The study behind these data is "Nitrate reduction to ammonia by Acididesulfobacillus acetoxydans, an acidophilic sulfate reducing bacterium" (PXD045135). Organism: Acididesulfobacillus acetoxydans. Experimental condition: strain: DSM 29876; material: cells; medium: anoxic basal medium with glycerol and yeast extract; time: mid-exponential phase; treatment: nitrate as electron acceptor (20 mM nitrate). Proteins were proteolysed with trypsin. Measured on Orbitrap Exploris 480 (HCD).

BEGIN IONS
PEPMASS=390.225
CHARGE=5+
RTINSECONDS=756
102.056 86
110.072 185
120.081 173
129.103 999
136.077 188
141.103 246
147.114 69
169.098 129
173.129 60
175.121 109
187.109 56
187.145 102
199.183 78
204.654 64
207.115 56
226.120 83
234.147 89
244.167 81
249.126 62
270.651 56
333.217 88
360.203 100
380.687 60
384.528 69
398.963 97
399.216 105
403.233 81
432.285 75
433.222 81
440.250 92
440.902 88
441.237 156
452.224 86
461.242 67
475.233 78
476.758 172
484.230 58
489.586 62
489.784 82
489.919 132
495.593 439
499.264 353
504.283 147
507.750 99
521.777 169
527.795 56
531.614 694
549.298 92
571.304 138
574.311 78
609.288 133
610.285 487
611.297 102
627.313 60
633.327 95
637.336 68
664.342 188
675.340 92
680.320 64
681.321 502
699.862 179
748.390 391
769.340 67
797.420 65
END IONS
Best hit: IIKPPAGEVYHRVENPK, high, 99%
PTMs: none
Calculated mass: 1946.0738 Da
Matched intensity: 43%
Bond coverage: 10 of 16
Protein: NADH-quinone oxidoreductase subunit D (nuoD, A0A8S0X0P8)
Protein positions: 292-308
Species: Acididesulfobacillus acetoxydans
Neutral mass: 1946.089 Da
Fragment assignments:
  147.114 y1
  244.167 y2
  440.250 y7++
  521.777 y8++
  571.304 y9++
  664.342 y11++
  699.862 y12++
  748.390 y13++
  499.264 y13+++
  531.614 y14+++
  574.311 y15+++
  129.103 y1-H2O
  627.313 y10-NH3++
  199.183 a2
  226.120 int. PAG
  102.056 E immonium
  110.072 H immonium
  136.077 Y immonium